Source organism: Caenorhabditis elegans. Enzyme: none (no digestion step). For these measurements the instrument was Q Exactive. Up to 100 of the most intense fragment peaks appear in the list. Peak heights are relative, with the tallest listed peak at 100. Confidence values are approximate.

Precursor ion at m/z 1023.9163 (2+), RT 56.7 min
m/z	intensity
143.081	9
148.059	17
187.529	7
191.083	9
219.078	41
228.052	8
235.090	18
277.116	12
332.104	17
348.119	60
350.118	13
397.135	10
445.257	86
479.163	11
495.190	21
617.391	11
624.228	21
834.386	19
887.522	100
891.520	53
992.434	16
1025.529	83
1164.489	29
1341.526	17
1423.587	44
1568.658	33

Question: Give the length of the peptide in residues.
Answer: 17 residues long.

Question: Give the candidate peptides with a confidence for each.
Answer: SMEFEMQSNEKNIEDSE [very strong, 99%]

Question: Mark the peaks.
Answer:
ion	m/z
y1	148.059
a2	191.083
b2	219.078
y2	235.090
int. EF	277.116
y3-H2O	332.104
b3	348.119
y3	350.118
y4	479.163
b4	495.190
b5	624.228
y7	834.386
y10	1164.489
b11	1341.526
y12	1423.587
b13	1568.658

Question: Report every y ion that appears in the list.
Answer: y1, y2, y3, y4, y7, y10 and y12.

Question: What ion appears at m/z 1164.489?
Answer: The signal at m/z 1164.489 is annotated y10: the last 10 residues (SNEKNIEDSE), charge 1+.

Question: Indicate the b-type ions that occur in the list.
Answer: b2, b3, b4, b5, b11 and b13.